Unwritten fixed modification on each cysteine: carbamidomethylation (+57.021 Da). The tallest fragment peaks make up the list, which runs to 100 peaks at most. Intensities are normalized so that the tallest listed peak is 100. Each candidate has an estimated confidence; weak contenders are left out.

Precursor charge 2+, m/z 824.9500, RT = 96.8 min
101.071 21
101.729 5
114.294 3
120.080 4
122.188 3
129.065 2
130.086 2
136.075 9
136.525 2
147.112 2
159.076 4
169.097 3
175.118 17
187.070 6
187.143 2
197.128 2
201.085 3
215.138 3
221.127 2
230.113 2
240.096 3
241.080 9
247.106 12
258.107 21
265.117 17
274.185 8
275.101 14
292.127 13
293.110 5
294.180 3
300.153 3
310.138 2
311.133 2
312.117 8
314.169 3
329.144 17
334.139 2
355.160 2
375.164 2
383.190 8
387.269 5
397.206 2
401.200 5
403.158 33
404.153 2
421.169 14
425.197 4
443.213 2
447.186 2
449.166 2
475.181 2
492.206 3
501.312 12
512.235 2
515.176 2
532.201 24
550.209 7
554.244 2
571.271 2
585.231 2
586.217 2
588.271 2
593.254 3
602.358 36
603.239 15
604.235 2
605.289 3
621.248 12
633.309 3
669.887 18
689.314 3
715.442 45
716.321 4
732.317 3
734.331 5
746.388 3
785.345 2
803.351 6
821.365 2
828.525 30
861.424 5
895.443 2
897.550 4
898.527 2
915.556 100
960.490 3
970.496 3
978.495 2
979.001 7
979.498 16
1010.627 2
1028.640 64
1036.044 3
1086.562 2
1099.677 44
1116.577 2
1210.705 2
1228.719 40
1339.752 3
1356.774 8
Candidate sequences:
1) EYQEALSLLTNLVR - high
PTMs: none; Molecular formula: C73H121N19O24; Calculated monoisotopic mass: 1647.8832 Da; Precursor error: +1.4 ppm; Bond coverage: 12 of 13; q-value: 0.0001; Neutral mass: 1647.885 Da; Order not fixed by the main ion series: E1-Y2
Explained peaks: {"immonium Q": 101.07, "immonium Y": 136.08, "y(1)": 175.12, "internal LT-CO": 187.14, "internal LT-H2O": 197.13, "internal EA": 201.09, "internal LT": 215.14, "internal QE-CO": 230.11, "internal QE-H2O": 240.10, "internal QE": 258.11, "a(2)": 265.12, "y(2)": 274.19, "b(2)-H2O": 275.10, "internal YQ": 292.13, "b(2)": 293.11, "internal QEA-H2O": 311.13, "internal EAL": 314.17, "internal QEA": 329.14, "y(3)": 387.27, "internal EALS": 401.20, "b(3)-H2O": 403.16, "b(3)": 421.17, "internal YQEA": 492.21, "y(4)": 501.31, "b(4)-H2O": 532.20, "b(4)": 550.21, "a(5)": 593.25, "y(5)": 602.36, "b(5)-H2O": 603.24, "b(5)": 621.25, "y(12)-H2O++": 669.89, "y(6)": 715.44, "b(6)-H2O": 716.32, "b(6)": 734.33, "b(7)-H2O": 803.35, "b(7)": 821.37, "y(7)": 828.53, "y(8)-H2O": 897.55, "y(8)-NH3": 898.53, "y(8)": 915.56, "y(9)-H2O": 1010.63, "y(9)": 1028.64, "y(10)": 1099.68, "y(11)-H2O": 1210.71, "y(11)": 1228.72, "y(12)-NH3": 1339.75, "y(12)": 1356.77}
Further peaks fit a co-eluting peptide: EFGMPYISTTPMGVVDIANCIR (3+), giving b(3) 334.14, y(5) 633.31, y(7) 861.42, y(8) 960.49, y(10) 1116.58

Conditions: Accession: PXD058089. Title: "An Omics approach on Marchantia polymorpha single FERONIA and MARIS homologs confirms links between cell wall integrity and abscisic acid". organism=Marchantia polymorpha. Recorded for this sample: run type: fraction series; material: thallus with rhizoids; pooled conditions: Tak-1, Tak-2, Mpfer-1, Mpmri-1; extract: strong cation exchange fractionation; fraction: SCX fraction 7. Protease used: trypsin. Spectra from Q Exactive Plus, fragmentation method HCD.